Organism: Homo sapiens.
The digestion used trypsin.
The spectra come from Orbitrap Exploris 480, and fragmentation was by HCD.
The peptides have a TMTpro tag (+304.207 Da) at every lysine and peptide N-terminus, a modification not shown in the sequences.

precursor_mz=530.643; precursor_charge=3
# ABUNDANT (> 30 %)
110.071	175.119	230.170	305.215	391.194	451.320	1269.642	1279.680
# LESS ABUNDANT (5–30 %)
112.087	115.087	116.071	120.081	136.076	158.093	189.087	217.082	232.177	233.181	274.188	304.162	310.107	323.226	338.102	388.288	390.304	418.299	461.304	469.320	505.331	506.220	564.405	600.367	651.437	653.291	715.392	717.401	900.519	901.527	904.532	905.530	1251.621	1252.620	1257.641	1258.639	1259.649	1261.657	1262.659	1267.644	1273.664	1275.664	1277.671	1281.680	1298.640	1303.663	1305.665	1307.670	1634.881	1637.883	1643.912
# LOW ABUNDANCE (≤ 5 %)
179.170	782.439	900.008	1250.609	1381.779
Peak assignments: 175.12 y1+; 391.19 y3+; 305.22 cleaved tag; 418.30 b1+; 120.08 immonium F; 158.09 y1-NH3+; 112.09 immonium R-NH3; 505.33 b2+; 390.30 a1+; 600.37 b5++; 469.32 b3++; 304.16 y2+; 653.29 y5+; 506.22 y4+; 782.44 SKFD internal
ID: LSKFDSER
Confidence in the match: confident, 99%
Matched intensity: 37%; Bond coverage: 7 of 7; Species: Homo sapiens; Order not shown by the fragments: none